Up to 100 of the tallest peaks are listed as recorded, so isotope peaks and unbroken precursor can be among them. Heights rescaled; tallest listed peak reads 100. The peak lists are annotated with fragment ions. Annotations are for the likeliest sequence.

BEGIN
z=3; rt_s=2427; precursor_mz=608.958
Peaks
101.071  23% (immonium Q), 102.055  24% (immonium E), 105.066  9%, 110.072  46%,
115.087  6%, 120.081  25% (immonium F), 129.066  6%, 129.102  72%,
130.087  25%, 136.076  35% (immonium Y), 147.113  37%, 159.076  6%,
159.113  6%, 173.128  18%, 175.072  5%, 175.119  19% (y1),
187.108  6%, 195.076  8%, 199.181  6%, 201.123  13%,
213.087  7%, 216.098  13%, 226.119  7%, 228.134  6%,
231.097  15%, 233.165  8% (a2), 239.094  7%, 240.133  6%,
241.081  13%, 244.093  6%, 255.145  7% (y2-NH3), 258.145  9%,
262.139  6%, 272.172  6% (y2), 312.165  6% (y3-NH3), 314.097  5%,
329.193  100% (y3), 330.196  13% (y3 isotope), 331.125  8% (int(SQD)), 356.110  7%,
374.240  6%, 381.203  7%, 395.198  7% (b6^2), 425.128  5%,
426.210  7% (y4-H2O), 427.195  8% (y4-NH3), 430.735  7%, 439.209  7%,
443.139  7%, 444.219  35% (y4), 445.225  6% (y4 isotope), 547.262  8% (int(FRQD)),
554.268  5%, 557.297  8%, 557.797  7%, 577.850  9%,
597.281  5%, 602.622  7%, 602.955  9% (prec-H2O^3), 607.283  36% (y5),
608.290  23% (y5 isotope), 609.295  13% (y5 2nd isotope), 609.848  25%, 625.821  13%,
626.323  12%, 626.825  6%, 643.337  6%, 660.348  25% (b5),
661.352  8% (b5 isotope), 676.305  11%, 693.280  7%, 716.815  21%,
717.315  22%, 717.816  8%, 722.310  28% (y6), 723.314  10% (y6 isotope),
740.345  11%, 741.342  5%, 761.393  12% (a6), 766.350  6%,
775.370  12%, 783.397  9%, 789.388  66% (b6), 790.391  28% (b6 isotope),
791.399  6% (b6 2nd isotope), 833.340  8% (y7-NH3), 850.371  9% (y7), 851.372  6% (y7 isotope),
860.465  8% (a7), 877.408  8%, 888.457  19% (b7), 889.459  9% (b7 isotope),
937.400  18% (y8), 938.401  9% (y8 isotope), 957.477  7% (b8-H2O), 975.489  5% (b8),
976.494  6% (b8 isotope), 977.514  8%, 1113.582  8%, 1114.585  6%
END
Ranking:
1. IFRQDEVSQDYN(deam)GPR, probability 0.99
Calculated monoisotopic mass: 1823.8438 Da
Bonds covered: 10 of 14
Stretches of unproven order: I1-D5

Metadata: Source species: Drosophila melanogaster. enzyme=trypsin. The mass spectrometer used was Q Exactive, with HCD as the fragmentation method.